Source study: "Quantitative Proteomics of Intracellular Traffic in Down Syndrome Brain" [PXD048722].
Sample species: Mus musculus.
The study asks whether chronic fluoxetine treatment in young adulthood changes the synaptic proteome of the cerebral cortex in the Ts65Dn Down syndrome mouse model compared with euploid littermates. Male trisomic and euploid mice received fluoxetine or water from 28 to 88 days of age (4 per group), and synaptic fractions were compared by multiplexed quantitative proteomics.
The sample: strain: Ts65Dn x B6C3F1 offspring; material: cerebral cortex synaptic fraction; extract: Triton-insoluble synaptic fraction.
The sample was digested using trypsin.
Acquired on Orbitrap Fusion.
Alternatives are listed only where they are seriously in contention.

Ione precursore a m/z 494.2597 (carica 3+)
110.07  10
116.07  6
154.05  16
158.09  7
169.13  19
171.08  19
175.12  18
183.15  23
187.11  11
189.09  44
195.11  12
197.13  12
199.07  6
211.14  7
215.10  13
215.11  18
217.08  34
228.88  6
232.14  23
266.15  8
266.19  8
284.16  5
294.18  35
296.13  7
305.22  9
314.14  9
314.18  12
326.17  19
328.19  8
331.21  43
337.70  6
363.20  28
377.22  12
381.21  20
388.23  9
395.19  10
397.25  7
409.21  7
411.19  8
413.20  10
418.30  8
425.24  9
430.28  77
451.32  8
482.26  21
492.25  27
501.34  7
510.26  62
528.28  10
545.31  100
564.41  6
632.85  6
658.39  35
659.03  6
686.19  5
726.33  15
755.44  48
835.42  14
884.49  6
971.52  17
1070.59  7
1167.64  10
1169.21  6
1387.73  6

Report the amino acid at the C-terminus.
Residue: arginine (R).

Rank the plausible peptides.
SEPPVSEPLDVVGR
Probability: 99%

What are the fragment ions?
158.09 (y_1-NH3), 169.13 (internal PV-CO), 175.12 (y_1), 183.15 (internal PL-CO), 187.11 (internal VS), 189.09 (a_2), 195.11 (internal PP), 197.13 (internal PV), 199.07 (b_2-H2O), 211.14 (internal PL), 215.10 (internal DV), 215.11 (y_2-NH3), 217.08 (b_2), 232.14 (y_2), 266.15 (internal PVS-H2O), 284.16 (internal PVS), 294.18 (internal PPV), 296.13 (b_3-H2O), 314.14 (b_3), 314.18 (y_3-NH3), 326.17 (internal PLD), 328.19 (internal LDV), 331.21 (y_3), 381.21 (internal PPVS), 411.19 (b_4), 413.20 (internal PVSE), 425.24 (internal PLDV), 430.28 (y_4), 482.26 (a_5), 492.25 (b_5-H2O), 510.26 (b_5), 528.28 (y_5-NH3), 545.31 (y_5), 632.85 (y_12++), 658.39 (y_6), 726.33 (b_7), 755.44 (y_7), 884.49 (y_8), 971.52 (y_9), 1070.59 (y_10), 1167.64 (y_11)

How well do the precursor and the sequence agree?
The theoretical m/z is 494.2596, which gives an error of +0.2 ppm.